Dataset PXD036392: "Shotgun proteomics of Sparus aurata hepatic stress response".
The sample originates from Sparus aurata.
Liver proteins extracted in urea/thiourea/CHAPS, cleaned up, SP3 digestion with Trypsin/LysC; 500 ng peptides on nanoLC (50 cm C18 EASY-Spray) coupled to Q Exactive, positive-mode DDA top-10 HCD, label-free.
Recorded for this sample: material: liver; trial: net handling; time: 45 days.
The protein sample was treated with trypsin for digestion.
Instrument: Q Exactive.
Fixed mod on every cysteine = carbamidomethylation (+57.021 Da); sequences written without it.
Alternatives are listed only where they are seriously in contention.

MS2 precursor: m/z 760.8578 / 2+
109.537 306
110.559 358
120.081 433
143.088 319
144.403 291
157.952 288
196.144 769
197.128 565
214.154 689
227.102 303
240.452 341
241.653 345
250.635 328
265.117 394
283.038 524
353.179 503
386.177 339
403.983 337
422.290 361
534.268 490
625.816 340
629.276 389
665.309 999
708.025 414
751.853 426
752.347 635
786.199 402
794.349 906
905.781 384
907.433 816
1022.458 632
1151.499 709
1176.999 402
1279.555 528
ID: QLQEDLEMMVER, 99%
Calculated monoisotopic mass: 1519.7011 Da
Matched intensity: 45%
Backbone bonds with an ion: 7 of 11
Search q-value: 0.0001
Source protein: 26S proteasome non-ATPase regulatory subunit 2 (PSMD2, A0A671XJV0)
Position in protein: 47-58
Species: Sparus aurata
Precursor neutral mass: 1519.701 Da
Order not shown by the fragments: Q1-L2, M9-R12
What each peak is: 214.154 a2, 353.179 b3-NH3, 534.268 y4, 665.309 y5, 751.853 prec-H2O²⁺, 752.347 prec-NH3²⁺, 794.349 y6, 907.433 y7, 1022.458 y8, 1151.499 y9, 1279.555 y10